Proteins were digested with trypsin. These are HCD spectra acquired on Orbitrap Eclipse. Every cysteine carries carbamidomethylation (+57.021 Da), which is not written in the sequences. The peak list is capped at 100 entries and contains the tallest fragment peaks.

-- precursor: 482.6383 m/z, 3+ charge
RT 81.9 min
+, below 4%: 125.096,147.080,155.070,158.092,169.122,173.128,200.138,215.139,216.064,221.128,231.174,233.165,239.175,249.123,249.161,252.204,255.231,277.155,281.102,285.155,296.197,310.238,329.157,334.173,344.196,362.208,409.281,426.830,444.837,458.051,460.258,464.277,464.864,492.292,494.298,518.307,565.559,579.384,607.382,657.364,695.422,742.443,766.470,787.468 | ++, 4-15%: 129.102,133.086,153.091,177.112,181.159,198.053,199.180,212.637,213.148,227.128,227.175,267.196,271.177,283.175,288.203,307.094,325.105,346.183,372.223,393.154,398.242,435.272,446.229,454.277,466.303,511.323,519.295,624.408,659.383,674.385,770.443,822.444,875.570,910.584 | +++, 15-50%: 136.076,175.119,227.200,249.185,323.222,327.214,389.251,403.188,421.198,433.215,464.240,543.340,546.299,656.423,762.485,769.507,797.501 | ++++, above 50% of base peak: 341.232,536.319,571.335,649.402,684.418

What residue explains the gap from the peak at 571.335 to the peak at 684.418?
The gap is 113.083, which matches leucine or isoleucine (L/I), residue mass 113.084.

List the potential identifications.
RVAPFLLIFTIR 0.99

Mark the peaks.
y4 (536.319), b6 (684.418), b5 (571.335), y5 (649.402), b7 (797.501), y6 (762.485), a6 (656.423), y3 (389.251), a5 (543.340), a7 (769.507), y1 (175.119), b3 (327.214), internal-LL-CO (199.180), internal-LL (227.175), y2 (288.203), y2-NH3 (271.177), y7 (875.570), y4-NH3 (519.295), b8 (910.584), b4 2+ (212.637), y3-NH3 (372.223), internal-IFT-H2O (344.196), y4-H2O (518.307), internal-IFT (362.208), y1-NH3 (158.092), internal-FT-CO (221.128), internal-TI (215.139), internal-FT (249.123)

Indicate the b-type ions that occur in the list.
b3, b4, b5, b6, b7 and b8.